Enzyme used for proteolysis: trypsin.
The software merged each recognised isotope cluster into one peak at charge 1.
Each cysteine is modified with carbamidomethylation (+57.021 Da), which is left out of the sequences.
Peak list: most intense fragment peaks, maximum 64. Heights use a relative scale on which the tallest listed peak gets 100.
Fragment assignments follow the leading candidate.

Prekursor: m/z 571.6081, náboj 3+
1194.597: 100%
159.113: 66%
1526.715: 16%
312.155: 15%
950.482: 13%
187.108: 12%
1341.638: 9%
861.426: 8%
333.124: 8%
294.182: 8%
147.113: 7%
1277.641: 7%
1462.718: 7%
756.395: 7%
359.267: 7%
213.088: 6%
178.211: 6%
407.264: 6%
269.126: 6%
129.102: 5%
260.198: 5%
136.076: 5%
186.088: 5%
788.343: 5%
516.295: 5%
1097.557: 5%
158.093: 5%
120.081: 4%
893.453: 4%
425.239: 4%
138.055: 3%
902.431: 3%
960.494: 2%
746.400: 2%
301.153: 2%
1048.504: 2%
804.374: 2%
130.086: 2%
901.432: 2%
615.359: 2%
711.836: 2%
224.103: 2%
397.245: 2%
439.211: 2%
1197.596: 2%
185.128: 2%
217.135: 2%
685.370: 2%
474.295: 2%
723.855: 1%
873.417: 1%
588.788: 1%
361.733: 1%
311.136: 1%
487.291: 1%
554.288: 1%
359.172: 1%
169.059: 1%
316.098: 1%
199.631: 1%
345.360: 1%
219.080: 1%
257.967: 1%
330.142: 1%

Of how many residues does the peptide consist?
Peptide length = 15 residues.

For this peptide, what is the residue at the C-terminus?
Lysine, symbol K.

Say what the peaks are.
147.113 y1 +K | 294.182 y2 +F | 407.264 y3 +L | 756.395 y6 +AYD | 893.453 y7 +H | 950.482 y8 +G | 1194.597 y10 +PF | 1341.638 y11 +M(ox) | 1526.715 y13 +NA | 187.108 b2 +SV | 301.153 b3 +N | 129.102 y1-H2O | 130.086 y1-NH3 | 1277.641 y11-CH4SO | 1462.718 y13-CH4SO | 159.113 a2 | 158.093 internal-NA-CO | 186.088 internal-NA | 219.080 internal-AM(ox) | 333.124 internal-NAM(ox) | 439.211 internal-PFGH | 120.081 immonium F | 136.076 immonium Y

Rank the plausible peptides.
#1 SVNAM(ox)PFGHAYDLFK (99%)

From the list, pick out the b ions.
b2 and b3.

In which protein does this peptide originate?
Exosome complex component 10 homolog (LOC113502926, A0A7E5WIJ7, Trichoplusia ni), residues 33 to 47.